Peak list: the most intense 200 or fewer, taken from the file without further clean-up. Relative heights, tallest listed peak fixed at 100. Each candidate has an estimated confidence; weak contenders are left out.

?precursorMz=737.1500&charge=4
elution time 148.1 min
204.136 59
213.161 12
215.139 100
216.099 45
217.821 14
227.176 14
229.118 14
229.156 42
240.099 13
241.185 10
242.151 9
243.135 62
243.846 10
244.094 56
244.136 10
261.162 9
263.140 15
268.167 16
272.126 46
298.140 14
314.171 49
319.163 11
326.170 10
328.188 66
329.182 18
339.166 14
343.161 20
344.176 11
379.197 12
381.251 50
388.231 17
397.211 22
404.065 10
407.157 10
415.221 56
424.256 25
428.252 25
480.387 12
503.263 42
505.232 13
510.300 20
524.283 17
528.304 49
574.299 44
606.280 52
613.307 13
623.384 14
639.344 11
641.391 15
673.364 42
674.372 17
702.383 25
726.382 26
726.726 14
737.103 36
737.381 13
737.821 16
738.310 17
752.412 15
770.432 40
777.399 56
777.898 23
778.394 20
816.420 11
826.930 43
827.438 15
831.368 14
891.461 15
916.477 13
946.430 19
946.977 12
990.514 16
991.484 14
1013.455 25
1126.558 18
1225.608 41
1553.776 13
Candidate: TIEAILEPVAQQVSQLVILHEEGEDGK [99%]
Modifications: none | Molecular formula: C129H213N33O45 | Theoretical neutral mass: 2944.5393 Da | Error: +10.7 ppm | Intensity explained: 44% | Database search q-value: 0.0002 | Protein: Vinculin (NEMVEDRAFT_v1g245872, A7SKI3) | Residues: 8-34 | Protein's organism: Nematostella vectensis
Explained peaks:
  215.139 b2
  204.136 y2
  415.221 b4
  777.399 y14(2+)
  528.304 b5
  314.171 int. IEA
  826.930 y15(2+)
  1225.608 y11
  770.432 b7
  428.252 int. VSQL
  1013.455 y9
  777.898 y14(2+) isotope
  397.211 b4-H2O
  778.394 y14(2+) 2nd isotope
  510.300 b5-H2O
  1126.558 y10
  329.182 int. SQL
  524.283 int. PVAQQ
  990.514 y18(2+)
  268.167 int. PVA
  752.412 b7-H2O
  827.438 y15(2+) isotope
  641.391 b6
  623.384 b6-H2O
  505.232 y5
  613.307 y11(2+)
  1553.776 y14
  319.163 y3
  344.176 b3
  326.170 b3-H2O

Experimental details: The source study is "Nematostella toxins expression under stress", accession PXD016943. The biological source of the sample is Nematostella vectensis. Conditions of this sample: material: whole polyps (3 females pooled); strain: North Carolina population; treatment: control (20 °C, normal conditions). Digested with trypsin. The measurements used Q Exactive as the mass spectrometer and HCD for fragmentation.